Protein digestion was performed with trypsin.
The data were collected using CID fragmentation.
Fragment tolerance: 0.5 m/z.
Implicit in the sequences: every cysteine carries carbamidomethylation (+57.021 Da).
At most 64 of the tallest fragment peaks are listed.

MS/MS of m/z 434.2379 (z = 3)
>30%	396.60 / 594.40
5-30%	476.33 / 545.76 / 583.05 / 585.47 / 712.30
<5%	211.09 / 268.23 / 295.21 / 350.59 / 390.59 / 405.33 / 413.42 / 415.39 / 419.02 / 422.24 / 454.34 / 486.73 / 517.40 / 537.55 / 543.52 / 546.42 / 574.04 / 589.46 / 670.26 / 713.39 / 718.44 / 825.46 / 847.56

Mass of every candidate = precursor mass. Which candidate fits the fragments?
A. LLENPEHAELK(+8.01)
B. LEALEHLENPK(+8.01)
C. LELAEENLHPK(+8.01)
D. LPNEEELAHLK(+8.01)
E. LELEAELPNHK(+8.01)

Option: D; peptide: LPNEEELAHLK(+8.01).

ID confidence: 99%
Labelled peaks: y10++ 594.40, y10+++ 396.60, y9++ 545.76, y4 476.33, y10-H2O++ 585.47, b6 712.30, y5 589.46, y5++ 295.21, b9++ 517.40, y3 405.33, b4 454.34, y6 718.44, b7 825.46, b6 iso1 713.39, y2 268.23